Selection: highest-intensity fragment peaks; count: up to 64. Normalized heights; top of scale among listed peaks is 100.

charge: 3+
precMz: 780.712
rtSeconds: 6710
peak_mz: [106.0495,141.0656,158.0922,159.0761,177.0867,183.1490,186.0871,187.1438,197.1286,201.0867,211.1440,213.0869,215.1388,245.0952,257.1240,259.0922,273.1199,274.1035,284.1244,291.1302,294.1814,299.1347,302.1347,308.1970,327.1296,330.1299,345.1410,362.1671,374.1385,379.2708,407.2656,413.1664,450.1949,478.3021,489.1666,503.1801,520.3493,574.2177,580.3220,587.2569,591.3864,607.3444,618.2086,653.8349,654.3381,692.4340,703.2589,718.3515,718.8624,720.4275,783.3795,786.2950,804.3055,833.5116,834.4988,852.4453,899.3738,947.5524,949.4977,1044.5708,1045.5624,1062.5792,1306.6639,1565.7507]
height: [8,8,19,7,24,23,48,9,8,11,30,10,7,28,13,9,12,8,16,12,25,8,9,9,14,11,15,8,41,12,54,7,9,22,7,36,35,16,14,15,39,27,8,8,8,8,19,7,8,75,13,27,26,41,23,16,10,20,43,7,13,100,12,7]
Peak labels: {"y1": 106.0495, "y2": 177.0867, "y3": 291.1302, "y4": 362.1671, "b2": 211.1440, "b3": 308.1970, "b4": 407.2656, "b5": 520.3493, "b6": 591.3864, "b7": 720.4275, "b8": 833.5116, "b9": 947.5524, "b10": 1062.5792, "b12": 1306.6639, "y2-18": 159.0761, "y3-18": 273.1199, "y3-17": 274.1035, "y4-17": 345.1410, "b10-18": 1044.5708, "b10-17": 1045.5624, "a2": 183.1490, "a4": 379.2708, "a7": 692.4340, "internal AN-28": 158.0922, "internal AN": 186.0871, "internal TI-28": 187.1438, "internal PV": 197.1286, "internal AE": 201.0867, "internal DP": 213.0869, "internal TI": 215.1388, "internal PM(+15.99)": 245.0952, "internal ANA": 257.1240, "internal EE": 259.0922, "internal AET-18": 284.1244, "internal PPV": 294.1814, "internal AET": 302.1347, "internal NDP": 327.1296, "internal EEA": 330.1299, "internal PM(+15.99)E": 374.1385, "internal PPVLA": 478.3021, "internal DPM(+15.99)E": 489.1666, "internal PM(+15.99)EE": 503.1801, "internal PM(+15.99)EEA": 574.2177, "internal PPVLAE": 607.3444, "internal PM(+15.99)EEAE": 703.2589}
Rank 1: IPPVLAELNDPM(+15.99)EEAETIANAS (confidence 99%)
PTMs: oxidation on M12; Share of listed intensity explained: 79%; Bond coverage: 14 of 21; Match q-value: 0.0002; Neutral mass: 2339.114 Da; Termini: one end was not made by the enzyme; Stretches of unproven order: I1-P2, P11-M12, E13-I18

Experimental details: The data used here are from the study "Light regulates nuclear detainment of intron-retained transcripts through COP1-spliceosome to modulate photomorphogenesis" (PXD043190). Taxon: Arabidopsis thaliana. Sample details: genotype: DCS2 overexpression (YFP tag); treatment: immunoprecipitation bait DCS2 (YFP tag). The sample was digested using trypsin. Spectra were acquired by HCD fragmentation; the instrument was Orbitrap Fusion.